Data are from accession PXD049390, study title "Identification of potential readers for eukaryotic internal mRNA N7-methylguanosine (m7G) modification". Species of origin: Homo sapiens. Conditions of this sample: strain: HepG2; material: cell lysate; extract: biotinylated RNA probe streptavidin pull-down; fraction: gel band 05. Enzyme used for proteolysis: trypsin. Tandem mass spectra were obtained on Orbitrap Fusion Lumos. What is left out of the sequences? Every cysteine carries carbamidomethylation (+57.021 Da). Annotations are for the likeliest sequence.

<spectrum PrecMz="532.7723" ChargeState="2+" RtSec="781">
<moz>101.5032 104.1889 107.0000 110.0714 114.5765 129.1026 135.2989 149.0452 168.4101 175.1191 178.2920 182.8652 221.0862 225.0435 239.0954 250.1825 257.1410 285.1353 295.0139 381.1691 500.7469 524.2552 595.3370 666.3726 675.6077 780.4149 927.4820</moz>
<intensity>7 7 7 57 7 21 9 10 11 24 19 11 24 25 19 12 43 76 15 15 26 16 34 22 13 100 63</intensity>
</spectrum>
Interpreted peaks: [(175.1191, "y1"), (595.3370, "y5"), (666.3726, "y6"), (780.4149, "y7"), (927.4820, "y8"), (285.1353, "b2"), (381.1691, "b3-H2O"), (257.1410, "a2"), (524.2552, "p-NH3++"), (110.0714, "imm(H)")]
Proposed peptide: HFNAPSHVR (confidence 99%)
Elemental formula: C47H69N17O12
Monoisotopic mass: 1063.5312 Da
Mass error: -1.0 ppm
Share of listed intensity explained: 65%
Bonds covered: 5 of 8
Observed mass: 1063.530 Da